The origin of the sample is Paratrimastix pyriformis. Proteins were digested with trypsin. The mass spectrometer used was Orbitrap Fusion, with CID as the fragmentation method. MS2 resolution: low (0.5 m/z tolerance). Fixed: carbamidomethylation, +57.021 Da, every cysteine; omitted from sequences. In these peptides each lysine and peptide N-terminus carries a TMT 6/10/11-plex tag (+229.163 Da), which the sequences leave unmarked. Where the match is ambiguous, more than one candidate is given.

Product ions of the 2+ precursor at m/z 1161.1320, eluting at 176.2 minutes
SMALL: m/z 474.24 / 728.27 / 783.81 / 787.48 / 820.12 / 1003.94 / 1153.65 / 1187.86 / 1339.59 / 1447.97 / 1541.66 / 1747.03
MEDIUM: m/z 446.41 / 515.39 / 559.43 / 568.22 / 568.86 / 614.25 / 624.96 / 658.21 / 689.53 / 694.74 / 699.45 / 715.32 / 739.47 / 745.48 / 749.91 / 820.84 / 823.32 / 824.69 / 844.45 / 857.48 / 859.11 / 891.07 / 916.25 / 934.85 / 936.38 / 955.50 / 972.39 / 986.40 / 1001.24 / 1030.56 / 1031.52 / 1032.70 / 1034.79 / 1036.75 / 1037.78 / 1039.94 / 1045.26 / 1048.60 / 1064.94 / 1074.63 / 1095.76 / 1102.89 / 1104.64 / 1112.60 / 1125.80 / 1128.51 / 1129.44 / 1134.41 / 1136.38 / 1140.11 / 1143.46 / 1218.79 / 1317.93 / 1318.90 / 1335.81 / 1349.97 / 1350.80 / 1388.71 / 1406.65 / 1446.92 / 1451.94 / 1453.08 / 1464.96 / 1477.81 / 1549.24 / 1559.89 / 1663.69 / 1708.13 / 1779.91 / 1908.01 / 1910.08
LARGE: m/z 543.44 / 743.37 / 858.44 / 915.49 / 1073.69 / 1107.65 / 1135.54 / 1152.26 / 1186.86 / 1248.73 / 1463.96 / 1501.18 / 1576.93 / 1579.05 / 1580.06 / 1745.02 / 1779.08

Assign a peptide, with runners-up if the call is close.
ALEAEDNYLSAAVSVLSAIR
Assignment confidence: 0.99

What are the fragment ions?
y4 at 446.41; a3 at 515.39; b3 at 543.44; y5 at 559.43; b4 at 614.25; b5 at 743.37; y7 at 745.48; y8 at 844.45; b6 at 858.44; y9 at 915.49; b7-NH3 at 955.50; b7 at 972.39; y11 at 1073.69; y11 M+1 at 1074.63; a8 at 1107.65; b8 at 1135.54; b8 M+1 at 1136.38; parent-H2O^2 at 1152.26; y12 at 1186.86; y12 M+1 at 1187.86; b9 at 1248.73; b10 at 1335.81; y13 at 1349.97; y13 M+1 at 1350.80; b11-H2O at 1388.71; b11 at 1406.65; y14-NH3 at 1446.92; y14-NH3 M+1 at 1447.97; y14 at 1463.96; y14 M+1 at 1464.96; b12 at 1477.81; b13-NH3 at 1559.89; b13 at 1576.93; y15 at 1579.05; y15 M+1 at 1580.06; y16 at 1708.13; b15-H2O at 1745.02; y17 at 1779.08; y17 M+1 at 1779.91; y18 at 1908.01